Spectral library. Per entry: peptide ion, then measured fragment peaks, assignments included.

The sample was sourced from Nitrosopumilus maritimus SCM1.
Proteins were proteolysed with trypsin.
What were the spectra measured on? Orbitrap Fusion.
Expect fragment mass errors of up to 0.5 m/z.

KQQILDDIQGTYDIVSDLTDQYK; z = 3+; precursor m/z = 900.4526
898.0; 100%
920.3; 87%
969.5; 70% "y8"
946.5; 65%
946.0; 62%
1345.8; 50%
1068.6; 42% "y9"
947.0; 36%
1346.8; 30%
1109.6; 29%
954.6; 29% "b8"
1296.7; 27% "y11"
417.2; 26%
882.4; 25% "y7"
823.3; 23%
970.5; 23% "y8 13C"
841.4; 22% "b7"
1347.8; 21%
654.4; 20% "y5"
921.9; 20%
1002.6; 20%
312.2; 19%
1082.6; 19% "b9"
1003.1; 18%
261.0; 18%
751.0; 17%
437.2; 16%
894.6; 16% "precursor-H2O 3+"
518.3; 15%
895.0; 15%
767.3; 15% "y6"
1083.7; 15% "b9 13C"
548.3; 15%
201.1; 15%
1459.7; 13% "y12"
931.2; 13%
1108.7; 13%
937.7; 13%
888.0; 13%
760.0; 13% "b13 2+"
978.5; 13%
631.3; 13%
977.6; 12%
344.1; 12%
498.2; 12%
1109.0; 12%
1133.2; 11%
695.3; 11%
1519.8; 11%
438.3; 11% "y3"
760.4; 11%
547.3; 11%
389.2; 11%
240.1; 11%
726.4; 11% "b6"
808.4; 11%
847.9; 11%
235.1; 10%
546.3; 10%
288.1; 10%
243.1; 10%
824.4; 10%
1067.6; 10%
1003.6; 10%
1069.6; 10%
550.4; 10%
1208.8; 10%
992.5; 10%
549.4; 10%
929.1; 10%
1022.4; 10%
314.2; 10%
1023.6; 10%
1068.0; 10%
1047.5; 10%
387.3; 10%
1407.7; 10%
1181.7; 9% "y10"
553.3; 9% "y4"
147.1; 9% "y1"
677.3; 9%
768.4; 9% "y6 13C"
169.1; 9%
407.2; 9%
1278.6; 9%
263.1; 9%
1068.9; 9%
971.4; 9%
1297.7; 9% "y11 13C"
1101.5; 9% "y19 2+"
611.5; 9% "b5"
270.2; 9%
1135.1; 9%
1135.7; 9%
528.3; 9%
421.2; 9% "y3-NH3 or b7 2+"
826.5; 9%
796.6; 9%
465.4; 9%
576.2; 8%
P(correct): 99%